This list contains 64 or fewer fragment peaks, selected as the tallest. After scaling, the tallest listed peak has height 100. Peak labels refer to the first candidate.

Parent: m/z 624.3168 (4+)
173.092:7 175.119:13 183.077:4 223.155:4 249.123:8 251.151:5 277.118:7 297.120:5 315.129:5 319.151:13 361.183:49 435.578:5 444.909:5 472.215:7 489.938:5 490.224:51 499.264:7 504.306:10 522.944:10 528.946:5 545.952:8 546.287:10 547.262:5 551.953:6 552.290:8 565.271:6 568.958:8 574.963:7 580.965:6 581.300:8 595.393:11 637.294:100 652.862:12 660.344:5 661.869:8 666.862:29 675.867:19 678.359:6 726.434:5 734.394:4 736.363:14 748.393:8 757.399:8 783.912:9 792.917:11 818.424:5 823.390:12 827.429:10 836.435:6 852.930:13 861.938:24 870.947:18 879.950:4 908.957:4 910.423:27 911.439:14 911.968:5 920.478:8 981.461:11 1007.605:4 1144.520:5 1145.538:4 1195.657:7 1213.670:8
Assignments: 175.119 y1 | 361.183 y3 | 490.224 y4 | 637.294 y5 | 319.151 y5++ | 736.363 y6 | 823.390 y7 | 910.423 y8 | 981.461 y9 | 1144.520 y10 | 908.957 y16++ | 315.129 b3 | 565.271 b5 | 678.359 b6 | 1213.670 b11 | 675.867 b12++ | 757.399 b13++ | 792.917 b14++ | 528.946 b14+++ | 836.435 b15++ | 879.950 b16++ | 472.215 y4-H2O | 183.077 b2-H2O | 297.120 b3-H2O | 547.262 b5-H2O | 660.344 b6-H2O | 1195.657 b11-H2O | 666.862 b12-H2O++ | 748.393 b13-H2O++ | 783.912 b14-H2O++ | 827.429 b15-H2O++ | 870.947 b16-H2O++ | 920.478 b17-H2O++ | 173.092 a2 | 223.155 internal IH-CO | 249.123 internal FE-CO | 251.151 internal IH | 277.118 internal FE
Peptide matches:
* EANIHILTHALHYASSVFEGER 99%
PTMs: none
Elemental formula: C111H168N32O34
Monoisotopic mass: 2493.2401 Da
Mass error: -0.8 ppm
Explained intensity: 71%
Bonds covered: 13 of 21
Protein: Branched-chain-amino-acid aminotransferase (ilvE, A1B595)
Residues: 23-44
Measured neutral mass: 2493.238 Da

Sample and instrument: Sample from Paracoccus denitrificans SD1. Recorded for this sample: material: cells. Proteins were digested with trypsin. Instrument used: Orbitrap Exploris 480. Fragmentation used: HCD.